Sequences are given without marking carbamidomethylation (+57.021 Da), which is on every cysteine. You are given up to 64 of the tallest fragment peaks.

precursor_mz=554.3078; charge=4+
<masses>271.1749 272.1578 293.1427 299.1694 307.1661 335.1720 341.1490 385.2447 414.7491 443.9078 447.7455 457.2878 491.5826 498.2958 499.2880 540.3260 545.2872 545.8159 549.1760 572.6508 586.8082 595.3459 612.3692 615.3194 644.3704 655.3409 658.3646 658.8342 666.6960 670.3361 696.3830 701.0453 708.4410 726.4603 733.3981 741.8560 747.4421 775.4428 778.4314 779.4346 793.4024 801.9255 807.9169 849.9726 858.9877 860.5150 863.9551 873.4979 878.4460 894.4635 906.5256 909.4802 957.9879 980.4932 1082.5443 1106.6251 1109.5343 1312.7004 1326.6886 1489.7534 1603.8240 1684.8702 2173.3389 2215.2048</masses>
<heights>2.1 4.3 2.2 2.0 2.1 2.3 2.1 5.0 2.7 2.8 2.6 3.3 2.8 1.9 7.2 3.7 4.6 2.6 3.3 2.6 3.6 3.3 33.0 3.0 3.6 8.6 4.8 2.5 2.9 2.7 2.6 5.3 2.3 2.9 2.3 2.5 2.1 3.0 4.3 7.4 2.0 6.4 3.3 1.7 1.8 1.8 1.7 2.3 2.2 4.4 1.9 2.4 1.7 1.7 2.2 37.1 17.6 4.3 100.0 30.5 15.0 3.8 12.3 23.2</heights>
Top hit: IK[+72.0211]ANIIYPGHGPVIHNAEAK
Certainty: about even
Ion assignments:
- 1326.6886: y13
- 612.3692: b5
- 1489.7534: y14
- 655.3409: y13-NH3++
- 499.2880: b4
- 801.9255: y15++
- 701.0453: y19+++
- 385.2447: b3
- 658.3646: b12-H2O++
- 545.2872: internal-PGHGPV
- 586.8082: y11++
- 595.3459: b5-NH3
- 615.3194: y12++
- 572.6508: y16+++
- 335.1720: y6++
- 708.4410: b6-NH3
- 793.4024: y15-NH3++
- 299.1694: internal-ANI

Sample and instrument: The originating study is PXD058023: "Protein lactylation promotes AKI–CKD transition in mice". Sample source (organism): Mus musculus. Sample conditions: material: kidney. Enzyme: trypsin. For these measurements the instrument was timsTOF Pro. Note that fragments of known charge are reported as if singly charged.